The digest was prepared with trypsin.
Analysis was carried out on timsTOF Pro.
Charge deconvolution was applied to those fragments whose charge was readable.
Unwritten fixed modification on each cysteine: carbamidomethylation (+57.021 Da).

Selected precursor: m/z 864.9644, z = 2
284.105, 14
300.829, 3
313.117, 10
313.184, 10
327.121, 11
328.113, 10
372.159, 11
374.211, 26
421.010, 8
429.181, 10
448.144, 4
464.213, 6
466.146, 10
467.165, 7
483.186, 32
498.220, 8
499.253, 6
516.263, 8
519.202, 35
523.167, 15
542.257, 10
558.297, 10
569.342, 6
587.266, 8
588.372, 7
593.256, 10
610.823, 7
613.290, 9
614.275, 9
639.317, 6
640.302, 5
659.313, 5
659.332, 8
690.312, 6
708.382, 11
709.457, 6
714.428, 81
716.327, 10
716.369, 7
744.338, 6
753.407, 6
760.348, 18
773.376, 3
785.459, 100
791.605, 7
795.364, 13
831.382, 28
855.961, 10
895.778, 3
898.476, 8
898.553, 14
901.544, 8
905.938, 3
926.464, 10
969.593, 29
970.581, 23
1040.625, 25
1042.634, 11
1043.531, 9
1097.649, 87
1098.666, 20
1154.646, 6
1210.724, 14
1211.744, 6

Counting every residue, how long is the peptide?
17 residues.

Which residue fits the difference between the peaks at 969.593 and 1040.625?
Observed 71.032, residue mass 71.037, matched to alanine (A).

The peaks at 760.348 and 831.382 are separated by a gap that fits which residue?
Between the peaks lies a gap of 71.034, matching alanine (A), for which the residue mass is 71.037.

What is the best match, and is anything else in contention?
SSSQELGAALAQLVAQR (high)

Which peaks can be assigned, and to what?
- y7, 785.459
- y11, 1097.649
- y6, 714.428
- b5, 519.202
- y9, 969.593
- b9, 831.382
- y3, 374.211
- y10, 1040.625
- b8, 760.348
- y12, 1210.724
- y8, 898.553
- precursor-H2O++, 855.961
- b10-H2O, 926.464
- b6-H2O, 614.275
- y5-NH3, 569.342

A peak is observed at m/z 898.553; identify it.
The peak at m/z 898.553 is y8: the last 8 residues (LAQLVAQR), charge 1+.